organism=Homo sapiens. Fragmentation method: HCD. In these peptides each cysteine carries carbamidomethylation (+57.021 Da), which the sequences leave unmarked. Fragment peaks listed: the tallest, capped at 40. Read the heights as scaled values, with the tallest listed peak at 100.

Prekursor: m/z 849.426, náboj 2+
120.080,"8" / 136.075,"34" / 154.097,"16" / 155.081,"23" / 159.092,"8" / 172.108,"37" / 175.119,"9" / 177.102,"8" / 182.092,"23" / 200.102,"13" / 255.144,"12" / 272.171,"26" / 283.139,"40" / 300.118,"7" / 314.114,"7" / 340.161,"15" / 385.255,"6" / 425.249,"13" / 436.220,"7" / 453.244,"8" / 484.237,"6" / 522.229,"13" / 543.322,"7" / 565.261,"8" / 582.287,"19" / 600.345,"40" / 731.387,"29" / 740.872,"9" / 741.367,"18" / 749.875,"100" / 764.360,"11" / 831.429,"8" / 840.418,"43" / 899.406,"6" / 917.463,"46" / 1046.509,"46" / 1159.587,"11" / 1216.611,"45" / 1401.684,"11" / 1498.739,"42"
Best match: QAPGQGLEWMGIINPS
Estimated probability: 90%
Mods: none; Chemical formula: C75H116N20O23S; Calculated monoisotopic mass: 1696.8243 Da; Share of listed intensity explained: 54%; Bonds covered: 9 of 15; From protein: Immunoglobulin heavy variable 1-46 (IGHV1-46, P01743); Taxon: Homo sapiens; Residues the ladder does not order: Q1-A2, G4-Q5, I12-S16
Peak annotations: 155.081 is PG internal | 159.092 is Imm-W | 172.108 is a(2) | 182.092 is b(2)-H2O | 200.102 is b(2) | 300.118 is y(3)-NH3 | 522.229 is b(6)-NH3 | 543.322 is y(5) | 600.345 is y(6) | 731.387 is y(7) | 764.360 is b(8)-NH3 | 840.418 is p-H2O 2+ | 917.463 is y(8) | 1046.509 is y(9) | 1159.587 is y(10) | 1216.611 is y(11) | 1401.684 is y(13) | 1498.739 is y(14)